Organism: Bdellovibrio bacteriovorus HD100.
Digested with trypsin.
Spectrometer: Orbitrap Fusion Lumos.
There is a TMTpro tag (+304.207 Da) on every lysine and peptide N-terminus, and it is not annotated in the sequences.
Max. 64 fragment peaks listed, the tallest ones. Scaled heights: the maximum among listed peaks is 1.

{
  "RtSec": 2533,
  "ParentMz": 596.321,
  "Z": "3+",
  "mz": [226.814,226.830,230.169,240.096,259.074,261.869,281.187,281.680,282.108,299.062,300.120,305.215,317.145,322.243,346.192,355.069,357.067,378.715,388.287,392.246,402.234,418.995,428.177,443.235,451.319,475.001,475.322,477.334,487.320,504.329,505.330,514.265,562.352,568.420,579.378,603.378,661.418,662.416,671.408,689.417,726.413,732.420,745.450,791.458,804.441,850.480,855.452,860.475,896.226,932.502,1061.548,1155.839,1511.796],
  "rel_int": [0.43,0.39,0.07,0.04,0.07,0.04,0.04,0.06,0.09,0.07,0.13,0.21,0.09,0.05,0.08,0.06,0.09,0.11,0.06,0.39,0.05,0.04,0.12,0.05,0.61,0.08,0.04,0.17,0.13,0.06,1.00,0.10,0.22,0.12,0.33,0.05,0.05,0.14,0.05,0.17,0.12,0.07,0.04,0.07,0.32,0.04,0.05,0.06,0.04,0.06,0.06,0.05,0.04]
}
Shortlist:
* SIPSDQEM[+15.9949]QK - secure, 99%
Modified residues: oxidation on M8; Molecular formula: C63[13C]14H129N15[15N]4O26S; Theoretical neutral mass: 1785.9428 Da; Intensity explained: 64%; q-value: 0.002; Neutral mass: 1785.941 Da
Peak labels: y1 at 451.319, y2 at 579.378, y3 at 726.413, y4 at 855.452, b1 at 392.246, b2 at 505.330, b4 at 689.417, b5 at 804.441, b6 at 932.502, b7 at 1061.548, y2-NH3 at 562.352, y2-NH3²⁺ at 281.680, y3-CH4SO at 662.416, y4-CH4SO at 791.458, b2-H2O at 487.320, b4-H2O at 671.408, a2 at 477.334, a4 at 661.418, int. PSD-H2O at 282.108, int. PSD at 300.120, int. PSDQ at 428.177, cleaved tag at 305.215